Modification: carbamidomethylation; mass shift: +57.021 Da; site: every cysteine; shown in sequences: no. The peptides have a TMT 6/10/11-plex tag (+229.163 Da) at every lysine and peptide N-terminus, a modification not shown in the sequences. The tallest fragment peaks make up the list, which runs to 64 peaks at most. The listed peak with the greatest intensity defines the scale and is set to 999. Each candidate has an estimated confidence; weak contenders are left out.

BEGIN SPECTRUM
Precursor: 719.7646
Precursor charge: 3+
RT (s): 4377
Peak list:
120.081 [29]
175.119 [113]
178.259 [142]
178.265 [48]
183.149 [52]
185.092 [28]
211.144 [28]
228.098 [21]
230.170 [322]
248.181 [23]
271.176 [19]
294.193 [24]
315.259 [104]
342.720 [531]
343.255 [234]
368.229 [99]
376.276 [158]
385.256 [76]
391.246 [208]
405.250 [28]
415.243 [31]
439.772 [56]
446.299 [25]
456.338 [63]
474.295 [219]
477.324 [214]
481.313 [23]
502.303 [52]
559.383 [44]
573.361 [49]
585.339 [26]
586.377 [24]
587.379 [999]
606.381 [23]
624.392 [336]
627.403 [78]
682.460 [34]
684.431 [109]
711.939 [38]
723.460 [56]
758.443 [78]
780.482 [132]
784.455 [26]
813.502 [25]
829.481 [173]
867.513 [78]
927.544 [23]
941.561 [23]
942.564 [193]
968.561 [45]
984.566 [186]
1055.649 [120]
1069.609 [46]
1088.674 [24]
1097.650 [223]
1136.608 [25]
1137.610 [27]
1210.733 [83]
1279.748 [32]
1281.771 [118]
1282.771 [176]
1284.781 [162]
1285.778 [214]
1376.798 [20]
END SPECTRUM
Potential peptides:
1. LMLPPPPLTTSGVFTK (confidence 99%)
Modifications: only the fixed ones
Formula: C96[13C]8H171N19[15N]2O25S
Error: +1.6 ppm
Intensity explained: 48%
Bond coverage: 14 of 15
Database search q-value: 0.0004
Residues whose order the peaks leave open: P7-L8
Fragment assignments:
ion	m/z
b3+	587.38
y3+	624.39
tag ion	230.17
b1+	343.26
b2+	474.30
y2+	477.32
y1+	376.28
y5+	780.48
b4+	684.43
a1+	315.26
y6+	867.51
y4+	723.46
int(LP-CO)	183.15
int(PPPPL)	502.30
y8+	1069.61
y7+	968.56
a3+	559.38
y10+	1279.75
imm. F	120.08
int(LPPP)	405.25
int(LP)	211.14
a2+	446.30
b8+	1088.67
y3-H2O+	606.38
y11+	1376.80
Likely co-fragmented peptide: LIGNMALLPIR [z=2] - y1+ 175.12, y3+ 385.26, b2+ 456.34, b4+ 627.40, y6+ 682.46, b5+ 758.44, y7+ 813.50, b6+ 829.48, y8+ 927.54, b7+ 942.56, y9+ 984.57, b8+ 1055.65, y10+ 1097.65

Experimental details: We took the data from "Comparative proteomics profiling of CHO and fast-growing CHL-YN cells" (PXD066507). The specimen is from Cricetulus griseus. The sample: tmt channels: CHO-K1-IgG cells, CHL-YN-IgG cells, lung tissue (triplicates); fraction: 23. Proteins were digested with trypsin. The fragmentation method was HCD, and the measurements were made on Orbitrap Fusion Lumos.